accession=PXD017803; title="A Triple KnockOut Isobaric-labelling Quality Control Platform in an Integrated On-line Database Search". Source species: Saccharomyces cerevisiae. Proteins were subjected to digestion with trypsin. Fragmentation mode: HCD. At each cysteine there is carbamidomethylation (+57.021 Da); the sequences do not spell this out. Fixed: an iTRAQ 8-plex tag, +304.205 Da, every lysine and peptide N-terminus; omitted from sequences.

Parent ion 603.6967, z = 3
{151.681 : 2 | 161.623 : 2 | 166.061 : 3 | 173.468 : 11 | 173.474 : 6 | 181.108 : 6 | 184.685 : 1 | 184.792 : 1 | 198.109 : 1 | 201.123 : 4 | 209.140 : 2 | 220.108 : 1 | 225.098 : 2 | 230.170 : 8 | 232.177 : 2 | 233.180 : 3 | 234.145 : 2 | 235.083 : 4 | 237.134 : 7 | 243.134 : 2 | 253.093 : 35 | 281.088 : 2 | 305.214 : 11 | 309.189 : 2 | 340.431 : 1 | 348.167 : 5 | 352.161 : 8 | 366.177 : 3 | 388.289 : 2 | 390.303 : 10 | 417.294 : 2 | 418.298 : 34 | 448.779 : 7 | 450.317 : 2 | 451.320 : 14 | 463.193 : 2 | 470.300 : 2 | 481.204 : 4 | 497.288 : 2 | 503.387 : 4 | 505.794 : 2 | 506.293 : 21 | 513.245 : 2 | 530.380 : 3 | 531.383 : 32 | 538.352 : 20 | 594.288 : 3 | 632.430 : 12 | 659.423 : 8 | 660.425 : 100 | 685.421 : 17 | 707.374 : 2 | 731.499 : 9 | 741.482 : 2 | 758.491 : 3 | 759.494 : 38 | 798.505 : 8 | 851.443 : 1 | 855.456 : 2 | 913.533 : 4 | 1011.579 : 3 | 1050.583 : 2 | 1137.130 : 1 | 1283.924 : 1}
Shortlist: {"LLEVHDIFSK": 0.99}
Molecular formula: C70[13C]14H137N19[15N]2O22; Matched intensity: 81%; Backbone bonds with an ion: 9 of 9; Observed mass: 1808.068 Da; Order not fixed by the main ion series: none
Ions assigned:
m/z 209.140: int(VH-CO)
m/z 225.098: int(HD-CO)
m/z 237.134: int(VH)
m/z 243.134: int(LE)
m/z 253.093: int(HD)
m/z 305.214: cleaved tag
m/z 348.167: int(EVH-H2O)
m/z 352.161: int(VHD)
m/z 366.177: int(EVH)
m/z 390.303: a1
m/z 418.298: b1
m/z 448.779: b5++
m/z 451.320: y1
m/z 481.204: int(EVHD)
m/z 497.288: b6-H2O++
m/z 503.387: a2
m/z 506.293: b6++
m/z 513.245: int(HDIF)
m/z 531.383: b2
m/z 538.352: y2
m/z 632.430: a3
m/z 660.425: b3
m/z 685.421: y3
m/z 731.499: a4
m/z 741.482: b4-H2O
m/z 759.494: b4
m/z 798.505: y4
m/z 913.533: y5
m/z 1011.579: b6
m/z 1050.583: y6